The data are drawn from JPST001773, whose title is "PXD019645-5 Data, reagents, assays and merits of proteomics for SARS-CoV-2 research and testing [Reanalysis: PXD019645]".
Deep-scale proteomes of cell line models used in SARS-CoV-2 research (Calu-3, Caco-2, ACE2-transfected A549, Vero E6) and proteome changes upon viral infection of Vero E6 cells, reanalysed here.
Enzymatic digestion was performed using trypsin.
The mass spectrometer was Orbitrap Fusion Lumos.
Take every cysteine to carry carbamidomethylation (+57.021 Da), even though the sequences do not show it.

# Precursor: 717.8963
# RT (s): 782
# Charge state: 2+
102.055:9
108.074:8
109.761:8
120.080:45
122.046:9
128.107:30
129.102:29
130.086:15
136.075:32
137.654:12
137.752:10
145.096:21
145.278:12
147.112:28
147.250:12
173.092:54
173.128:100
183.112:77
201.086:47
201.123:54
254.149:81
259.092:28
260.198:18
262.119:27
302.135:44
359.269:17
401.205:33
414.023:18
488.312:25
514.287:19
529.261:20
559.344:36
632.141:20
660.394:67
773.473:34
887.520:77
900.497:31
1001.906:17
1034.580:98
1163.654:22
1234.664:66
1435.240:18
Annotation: 102.055 (imm(E)); 120.080 (imm(F)); 129.102 (y1-H2O); 130.086 (y1-NH3); 145.096 (int(TA-CO)); 147.112 (y1); 173.092 (int(TA)); 173.128 (a2); 183.112 (b2-H2O); 201.086 (int(AE)); 201.123 (b2); 254.149 (b3-H2O); 260.198 (y2); 262.119 (int(FN)); 302.135 (int(TAE)); 359.269 (y3); 401.205 (b4); 488.312 (y4); 559.344 (y5); 660.394 (y6); 773.473 (y7); 887.520 (y8); 1034.580 (y9); 1234.664 (y11)
Sequence: VTAEFNLTAEVLK - very high, 99%
Calculated monoisotopic mass: 1433.7766 Da
Matched intensity: 77%
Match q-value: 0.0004
Residues whose order the peaks leave open: V1-T2, A3-E4